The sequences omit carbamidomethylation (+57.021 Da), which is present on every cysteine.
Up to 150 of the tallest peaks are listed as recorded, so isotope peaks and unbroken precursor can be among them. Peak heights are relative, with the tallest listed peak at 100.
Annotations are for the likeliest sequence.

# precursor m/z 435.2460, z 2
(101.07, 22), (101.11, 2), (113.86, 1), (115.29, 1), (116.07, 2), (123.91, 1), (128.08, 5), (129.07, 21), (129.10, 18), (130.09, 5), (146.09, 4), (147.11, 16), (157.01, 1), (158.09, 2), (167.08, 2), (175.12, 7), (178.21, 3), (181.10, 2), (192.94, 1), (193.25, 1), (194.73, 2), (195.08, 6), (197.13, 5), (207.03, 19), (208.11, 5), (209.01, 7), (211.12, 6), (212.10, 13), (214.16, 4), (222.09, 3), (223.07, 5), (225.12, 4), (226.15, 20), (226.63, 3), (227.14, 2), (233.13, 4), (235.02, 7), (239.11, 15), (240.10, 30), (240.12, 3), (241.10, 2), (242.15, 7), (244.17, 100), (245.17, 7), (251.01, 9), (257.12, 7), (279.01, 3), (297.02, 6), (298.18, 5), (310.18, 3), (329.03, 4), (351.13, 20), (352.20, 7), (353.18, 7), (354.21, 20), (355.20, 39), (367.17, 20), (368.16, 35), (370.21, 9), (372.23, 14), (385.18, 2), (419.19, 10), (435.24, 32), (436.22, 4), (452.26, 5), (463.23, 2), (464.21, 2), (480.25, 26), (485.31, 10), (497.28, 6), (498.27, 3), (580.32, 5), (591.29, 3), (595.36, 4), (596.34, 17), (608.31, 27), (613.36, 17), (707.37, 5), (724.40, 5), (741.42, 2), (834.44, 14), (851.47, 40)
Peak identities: y1+ = 147.11 | y2+ = 244.17 | y3+ = 372.23 | y4+ = 485.31 | y5+ = 613.36 | y6+ = 741.42 | b2+ = 257.12 | b3+ = 385.18 | b4+ = 498.27 | y1-H2O+ = 129.10 | y1-NH3+ = 130.09 | y2-H2O+ = 226.15 | y3-H2O+ = 354.21 | y3-NH3+ = 355.20 | y5-NH3+ = 596.34 | y6-NH3+ = 724.40 | b2-H2O+ = 239.11 | b2-NH3+ = 240.10 | b3-H2O+ = 367.17 | b3-NH3+ = 368.16 | b4-H2O+ = 480.25 | b5-H2O+ = 608.31 | a1+ = 101.07 | internal QI-CO = 214.16 | internal QI = 242.15 | internal QQI = 370.21 | imm K = 101.11 | b2-NH3+ iso1 = 241.10 | y2+ iso1 = 245.17
Candidates, best first: {"QQQIQPK": "near certain, 99%"}
Mods: none; Molecular formula: C37H64N12O12; Precursor error: +0.9 ppm; Share of listed intensity explained: 59%; Backbone bonds with an ion: 6 of 6; Observed mass: 868.477 Da

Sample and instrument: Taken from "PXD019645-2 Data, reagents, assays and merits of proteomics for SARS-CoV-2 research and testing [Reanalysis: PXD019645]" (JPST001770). The proteins underwent trypsin digestion. Instrument used: Orbitrap Fusion Lumos.